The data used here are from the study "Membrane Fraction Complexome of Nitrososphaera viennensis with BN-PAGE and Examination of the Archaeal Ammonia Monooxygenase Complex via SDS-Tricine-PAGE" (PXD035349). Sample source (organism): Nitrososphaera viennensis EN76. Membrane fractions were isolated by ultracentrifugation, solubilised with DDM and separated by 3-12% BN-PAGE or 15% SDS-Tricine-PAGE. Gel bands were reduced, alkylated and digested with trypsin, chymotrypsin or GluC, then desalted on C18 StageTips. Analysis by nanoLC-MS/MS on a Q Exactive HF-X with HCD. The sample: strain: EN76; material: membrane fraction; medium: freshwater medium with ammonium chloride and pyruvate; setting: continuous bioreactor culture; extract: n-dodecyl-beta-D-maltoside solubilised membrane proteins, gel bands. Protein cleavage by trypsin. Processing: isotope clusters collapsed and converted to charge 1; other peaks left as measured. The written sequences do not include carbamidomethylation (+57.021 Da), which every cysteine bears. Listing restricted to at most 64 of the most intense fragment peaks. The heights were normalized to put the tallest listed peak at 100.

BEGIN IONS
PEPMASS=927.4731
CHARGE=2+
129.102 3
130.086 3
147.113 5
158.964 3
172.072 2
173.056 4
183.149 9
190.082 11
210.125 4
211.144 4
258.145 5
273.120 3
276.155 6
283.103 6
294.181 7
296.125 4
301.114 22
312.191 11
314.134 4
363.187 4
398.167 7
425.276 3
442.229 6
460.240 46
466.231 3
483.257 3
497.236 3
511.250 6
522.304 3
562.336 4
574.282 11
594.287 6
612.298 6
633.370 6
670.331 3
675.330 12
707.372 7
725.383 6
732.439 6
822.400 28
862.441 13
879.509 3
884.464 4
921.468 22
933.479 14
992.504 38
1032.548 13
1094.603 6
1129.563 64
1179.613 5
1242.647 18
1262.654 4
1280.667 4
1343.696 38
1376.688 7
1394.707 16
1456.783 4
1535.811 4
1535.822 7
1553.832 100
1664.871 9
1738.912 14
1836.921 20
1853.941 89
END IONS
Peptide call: N[Deamidated]GQPITLHAVFTNPSEK (0.99)
Error: -0.2 ppm
Matched intensity: 91%
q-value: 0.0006
Protein: Uncharacterized protein (NVIE_003100, A0A060HCP5)
Taxon: Nitrososphaera viennensis
Precursor neutral mass: 1852.932 Da
Stretches of unproven order: none
Annotated peaks: y14 at 1553.832; prec at 1853.941; y10 at 1129.563; y4 at 460.240; y12 at 1343.696; y9 at 992.504; y7 at 822.400; b3 at 301.114; y8 at 921.468; y11 at 1242.647; b13 at 1394.707; b9 at 933.479; y16 at 1738.912; b10 at 1032.548; b8 at 862.441; y6 at 675.330; y5 at 574.282; internal PIT at 312.191; internal PI-28 at 183.149; y15-17 at 1664.871; b4 at 398.167; internal PIT-18 at 294.181; b13-18 at 1376.688; b7-18 at 707.372; y14-18 at 1535.822; b6-18 at 594.287; b5 at 511.250; b6 at 612.298; b3-18 at 283.103; internal PITLHA at 633.370; y2 at 276.155; b7 at 725.383; y4-18 at 442.229; y2-18 at 258.145; b11 at 1179.613; y1 at 147.113; internal PI at 211.144; b12 at 1280.667; b2 at 173.056; internal PSE at 314.134; b12-18 at 1262.654; y3 at 363.187; internal PSE-18 at 296.125; y13 at 1456.783; internal PITLH at 562.336; y1-18 at 129.102; internal PITL at 425.276; y1-17 at 130.086; a5 at 483.257; a3 at 273.120